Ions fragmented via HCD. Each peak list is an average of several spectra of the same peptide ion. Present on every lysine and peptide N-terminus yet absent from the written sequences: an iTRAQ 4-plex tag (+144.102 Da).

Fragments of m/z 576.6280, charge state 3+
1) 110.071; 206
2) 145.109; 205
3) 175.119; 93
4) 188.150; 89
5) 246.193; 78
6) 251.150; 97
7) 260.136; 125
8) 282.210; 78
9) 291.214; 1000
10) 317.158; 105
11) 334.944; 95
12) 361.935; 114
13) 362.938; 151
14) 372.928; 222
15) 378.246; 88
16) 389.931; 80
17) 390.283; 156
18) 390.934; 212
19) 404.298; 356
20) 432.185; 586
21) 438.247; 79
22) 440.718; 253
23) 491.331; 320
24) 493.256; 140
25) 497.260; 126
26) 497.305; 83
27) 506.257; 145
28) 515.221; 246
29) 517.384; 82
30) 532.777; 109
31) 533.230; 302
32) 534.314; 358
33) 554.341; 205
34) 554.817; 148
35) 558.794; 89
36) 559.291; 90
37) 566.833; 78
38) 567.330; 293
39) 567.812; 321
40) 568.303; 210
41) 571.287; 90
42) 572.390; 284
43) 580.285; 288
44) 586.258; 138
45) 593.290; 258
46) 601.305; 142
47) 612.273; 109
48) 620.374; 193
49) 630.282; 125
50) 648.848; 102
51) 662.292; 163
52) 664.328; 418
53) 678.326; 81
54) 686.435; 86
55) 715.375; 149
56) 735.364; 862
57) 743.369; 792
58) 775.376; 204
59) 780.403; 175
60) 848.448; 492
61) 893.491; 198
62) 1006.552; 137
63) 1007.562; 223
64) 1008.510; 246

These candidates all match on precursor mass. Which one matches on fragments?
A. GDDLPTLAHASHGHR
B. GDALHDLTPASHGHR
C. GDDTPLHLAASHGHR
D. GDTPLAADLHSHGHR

Answer: C (GDDTPLHLAASHGHR).

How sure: 99%
Peak assignments:
m/z 110.071: Imm-H
m/z 145.109: intact tag
m/z 175.119: y1
m/z 251.150: int LH
m/z 317.158: b2
m/z 432.185: b3
m/z 440.718: b7++
m/z 493.256: y9++
m/z 497.260: b8++
m/z 506.257: y4
m/z 515.221: b4-H2O
m/z 532.777: b9++
m/z 533.230: b4
m/z 559.291: b10-H2O++
m/z 568.303: b10++
m/z 593.290: y5
m/z 612.273: b5-H2O
m/z 630.282: b5
m/z 648.848: y12++
m/z 664.328: y6
m/z 715.375: a6
m/z 735.364: y7
m/z 743.369: b6
m/z 848.448: y8